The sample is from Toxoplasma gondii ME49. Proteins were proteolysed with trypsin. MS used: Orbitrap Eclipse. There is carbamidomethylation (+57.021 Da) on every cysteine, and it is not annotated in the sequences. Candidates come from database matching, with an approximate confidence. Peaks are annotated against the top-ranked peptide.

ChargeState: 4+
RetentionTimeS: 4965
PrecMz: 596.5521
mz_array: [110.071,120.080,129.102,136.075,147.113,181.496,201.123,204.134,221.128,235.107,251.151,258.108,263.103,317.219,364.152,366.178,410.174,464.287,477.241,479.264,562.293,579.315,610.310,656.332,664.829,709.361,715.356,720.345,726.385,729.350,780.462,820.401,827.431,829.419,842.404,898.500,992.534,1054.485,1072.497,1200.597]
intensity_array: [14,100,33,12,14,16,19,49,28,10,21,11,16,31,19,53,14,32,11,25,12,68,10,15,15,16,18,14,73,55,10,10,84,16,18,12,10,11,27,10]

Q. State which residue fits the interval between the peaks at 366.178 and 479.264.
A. Observed 113.086, residue mass 113.084, matched to leucine or isoleucine (L/I).

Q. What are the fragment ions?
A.
y1 +K	147.113
y2 +G	204.134
y3 +L	317.219
y4 +F	464.287
y5 +D	579.315
y6 +F	726.385
y7 +T	827.431
b3 +VEH	366.178
b4 +L	479.264
b7 +TFD	842.404
b9 +TE	1072.497
b10 +K	1200.597
b11^2+ +Q	664.829
b12^2+ +E	729.350
y1-H2O	129.102
b6-H2O	709.361
b9-H2O	1054.485
b12-H2O^2+	720.345
b14-H2O^2+	820.401
a2	201.123
FD-CO internal	235.107
HL internal	251.151
QE internal	258.108
FD internal	263.103
TFD internal	364.152
FDF internal	410.174
immonium H	110.071
immonium F	120.080

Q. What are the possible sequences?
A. VEHLTFDTEKQEVTFDFLGK
Est. probability: 99%

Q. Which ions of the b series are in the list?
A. b3, b4, b7, b9, b10, b11 and b12.

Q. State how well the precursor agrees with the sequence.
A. The calculated value is m/z 596.5509, and the resulting error is +2.1 ppm.